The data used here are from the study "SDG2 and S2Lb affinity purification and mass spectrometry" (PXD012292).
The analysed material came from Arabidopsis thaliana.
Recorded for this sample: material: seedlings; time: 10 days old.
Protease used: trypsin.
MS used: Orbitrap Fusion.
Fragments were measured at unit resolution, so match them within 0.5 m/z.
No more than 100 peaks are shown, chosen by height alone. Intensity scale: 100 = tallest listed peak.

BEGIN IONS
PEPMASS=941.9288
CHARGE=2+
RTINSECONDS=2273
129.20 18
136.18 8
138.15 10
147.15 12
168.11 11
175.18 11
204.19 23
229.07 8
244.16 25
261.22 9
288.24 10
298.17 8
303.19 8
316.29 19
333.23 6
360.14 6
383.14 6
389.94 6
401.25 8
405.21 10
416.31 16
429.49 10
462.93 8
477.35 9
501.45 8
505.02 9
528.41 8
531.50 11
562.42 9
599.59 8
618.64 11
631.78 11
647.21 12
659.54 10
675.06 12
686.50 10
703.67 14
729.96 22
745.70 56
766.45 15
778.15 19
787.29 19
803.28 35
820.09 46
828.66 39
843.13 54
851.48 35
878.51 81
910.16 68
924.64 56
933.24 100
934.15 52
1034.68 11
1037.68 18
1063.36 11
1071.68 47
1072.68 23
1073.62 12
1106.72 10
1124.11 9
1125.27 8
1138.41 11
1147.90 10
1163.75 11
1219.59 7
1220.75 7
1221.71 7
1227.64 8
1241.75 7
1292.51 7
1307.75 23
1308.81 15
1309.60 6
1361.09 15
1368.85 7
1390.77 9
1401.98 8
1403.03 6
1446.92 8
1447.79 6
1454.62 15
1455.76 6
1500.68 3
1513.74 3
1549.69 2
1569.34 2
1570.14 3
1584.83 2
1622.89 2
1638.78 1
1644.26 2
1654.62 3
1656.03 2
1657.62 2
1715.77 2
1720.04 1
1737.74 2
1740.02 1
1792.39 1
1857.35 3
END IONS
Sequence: VDTLM[Oxidation]SGEIDC[Carbamidomethyl]DDLRK (high)
Modified residues: oxidation on M5 and carbamidomethylation on C11 | Formula: C75H127N21O31S2 | Monoisotopic mass: 1881.8448 Da | Error: -0.9 ppm | Bond coverage: 10 of 15 | Organism: Arabidopsis thaliana
Matched peaks:
y1-H2O	129.20
y1	147.15
a3	288.24
b3-H2O	298.17
y2	303.19
b3	316.29
a4	401.25
y3	416.31
b4	429.49
y4	531.50
precursor-H2O 2+	933.24
y8	1034.68
y9	1163.75
b11-H2O	1219.59
y10	1220.75
y11	1307.75
y11 M+1	1308.81
y12	1454.62
y12 M+1	1455.76